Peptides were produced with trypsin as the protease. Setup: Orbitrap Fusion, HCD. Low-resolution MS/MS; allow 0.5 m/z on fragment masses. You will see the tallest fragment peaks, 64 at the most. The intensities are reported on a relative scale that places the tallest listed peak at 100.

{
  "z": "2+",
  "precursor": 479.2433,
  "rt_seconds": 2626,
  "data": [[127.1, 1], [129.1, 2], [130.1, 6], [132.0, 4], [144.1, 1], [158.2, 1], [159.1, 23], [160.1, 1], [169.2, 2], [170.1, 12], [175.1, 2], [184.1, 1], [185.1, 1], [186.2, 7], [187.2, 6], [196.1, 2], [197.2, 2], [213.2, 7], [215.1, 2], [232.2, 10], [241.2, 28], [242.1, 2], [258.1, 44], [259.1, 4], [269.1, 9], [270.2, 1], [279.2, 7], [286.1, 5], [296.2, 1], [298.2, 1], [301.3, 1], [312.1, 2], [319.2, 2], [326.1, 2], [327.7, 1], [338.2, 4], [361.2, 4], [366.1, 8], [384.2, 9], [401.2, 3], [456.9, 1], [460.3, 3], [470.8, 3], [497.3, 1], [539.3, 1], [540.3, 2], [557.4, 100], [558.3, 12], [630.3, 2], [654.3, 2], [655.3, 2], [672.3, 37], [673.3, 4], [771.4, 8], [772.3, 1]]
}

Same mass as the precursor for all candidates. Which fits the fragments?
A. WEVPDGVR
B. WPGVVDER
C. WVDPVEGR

C fits best. b and y ions with a match: 2 for A, 5 for B and 10 for C.

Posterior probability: 99%
Interpreted peaks:
175.1 y1
232.2 y2
258.1 a2
269.1 b2-NH3
279.2 y5++
286.1 b2
361.2 y3
384.2 b3-NH3
401.2 b3
460.3 y4
540.3 y5-NH3
557.4 y5
558.3 y5 isotope
672.3 y6
673.3 y6 isotope
771.4 y7
772.3 y7 isotope